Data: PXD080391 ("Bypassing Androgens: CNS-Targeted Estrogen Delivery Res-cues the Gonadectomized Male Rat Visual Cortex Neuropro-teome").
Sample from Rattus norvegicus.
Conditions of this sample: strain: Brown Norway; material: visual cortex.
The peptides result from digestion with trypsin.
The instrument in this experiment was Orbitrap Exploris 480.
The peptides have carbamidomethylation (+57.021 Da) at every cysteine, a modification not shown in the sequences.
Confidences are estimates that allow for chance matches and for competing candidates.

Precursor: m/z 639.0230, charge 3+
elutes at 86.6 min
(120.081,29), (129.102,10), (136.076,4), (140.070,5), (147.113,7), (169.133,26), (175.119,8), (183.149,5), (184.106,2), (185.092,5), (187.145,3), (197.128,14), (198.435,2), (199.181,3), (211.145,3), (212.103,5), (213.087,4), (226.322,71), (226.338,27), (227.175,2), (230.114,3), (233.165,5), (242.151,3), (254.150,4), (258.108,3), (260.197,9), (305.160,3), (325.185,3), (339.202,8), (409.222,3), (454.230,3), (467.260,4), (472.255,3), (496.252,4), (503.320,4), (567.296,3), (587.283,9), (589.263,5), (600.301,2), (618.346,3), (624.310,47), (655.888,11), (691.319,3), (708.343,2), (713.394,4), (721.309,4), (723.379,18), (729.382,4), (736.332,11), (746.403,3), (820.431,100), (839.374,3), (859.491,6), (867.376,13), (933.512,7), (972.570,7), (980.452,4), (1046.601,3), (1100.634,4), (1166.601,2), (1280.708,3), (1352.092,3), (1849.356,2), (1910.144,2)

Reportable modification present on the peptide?
No modifications to list.

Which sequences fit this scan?
QTFIDPLQLLQDKDLK (99%)

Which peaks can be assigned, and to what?
imm(F) (120.08); y1-H2O (129.10); y1 (147.11); b2-H2O (212.10); b2-NH3 (213.09); b2 (230.11); y2 (260.20); PLQ internal (339.20); DPLQ internal (454.23); b4-H2O (472.26); y4 (503.32); b5-H2O (587.28); y5 (618.35); y11++ (655.89); y6-NH3 (729.38); y6 (746.40); y7 (859.49); y8 (972.57); y9 (1100.63)
Looks chimeric with: LAM[Oxidation]QEFMILPVGASSFR/3 at m/z 638.33, with y1 (175.12); y3 (409.22); y4 (496.25); b5 (589.26); y6 (624.31); y7 (723.38); b6 (736.33); y8 (820.43); b7 (867.38); y9 (933.51); b8 (980.45); y10 (1046.60)